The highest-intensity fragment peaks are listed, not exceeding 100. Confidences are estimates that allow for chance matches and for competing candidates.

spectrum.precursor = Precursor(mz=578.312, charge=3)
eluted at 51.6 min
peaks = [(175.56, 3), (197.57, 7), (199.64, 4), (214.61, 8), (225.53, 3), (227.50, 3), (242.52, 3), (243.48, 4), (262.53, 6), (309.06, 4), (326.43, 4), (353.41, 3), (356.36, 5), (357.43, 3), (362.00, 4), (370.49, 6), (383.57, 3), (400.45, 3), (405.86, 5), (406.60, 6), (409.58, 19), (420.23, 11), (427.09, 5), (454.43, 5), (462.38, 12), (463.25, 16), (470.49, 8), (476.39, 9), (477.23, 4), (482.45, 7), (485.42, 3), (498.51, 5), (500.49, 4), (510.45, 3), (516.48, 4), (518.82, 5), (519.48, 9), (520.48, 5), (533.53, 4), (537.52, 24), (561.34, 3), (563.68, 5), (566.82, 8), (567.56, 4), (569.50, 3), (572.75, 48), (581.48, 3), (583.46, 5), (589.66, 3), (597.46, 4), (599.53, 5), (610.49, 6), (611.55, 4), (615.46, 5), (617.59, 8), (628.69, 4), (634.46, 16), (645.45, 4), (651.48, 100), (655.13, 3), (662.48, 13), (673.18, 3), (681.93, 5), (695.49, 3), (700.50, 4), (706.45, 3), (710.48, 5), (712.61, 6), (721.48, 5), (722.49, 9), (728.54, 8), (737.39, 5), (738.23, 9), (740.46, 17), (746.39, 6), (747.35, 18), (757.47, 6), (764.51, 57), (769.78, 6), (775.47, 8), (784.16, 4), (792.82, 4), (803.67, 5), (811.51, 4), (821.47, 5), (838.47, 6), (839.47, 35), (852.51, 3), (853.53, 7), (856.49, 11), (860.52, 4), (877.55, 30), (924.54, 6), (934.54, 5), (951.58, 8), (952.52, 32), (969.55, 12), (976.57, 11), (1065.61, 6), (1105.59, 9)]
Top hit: QLEEKEVLINQFSR (very strong, 99%)
Elemental formula: C76H125N21O25; Calculated monoisotopic mass: 1731.9155 Da; Share of listed intensity explained: 41%; Cleavages seen: 8 of 13; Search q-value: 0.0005; From protein: Myosin-15 isoform X1 (MYH15, A0ABM5FX89); Protein's organism: Pogona vitticeps; Neutral mass: 1731.914 Da; Order taken from the database: Q1-E3, Q11-R14
Annotation:
537.52,y4
651.48,y5
764.51,y6
877.55,y7
976.57,y8
1105.59,y9
617.59,y10++
681.93,y11++
757.47,b6
856.49,b7
969.55,b8
747.35,y6-NH3
740.46,b6-NH3
476.39,b8-H2O++
572.75,p-H2O+++

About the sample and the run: Origin (species): Pogona vitticeps. The proteins underwent trypsin digestion. These spectra were measured on Orbitrap Fusion Lumos. Fragment tolerance: 0.5 m/z.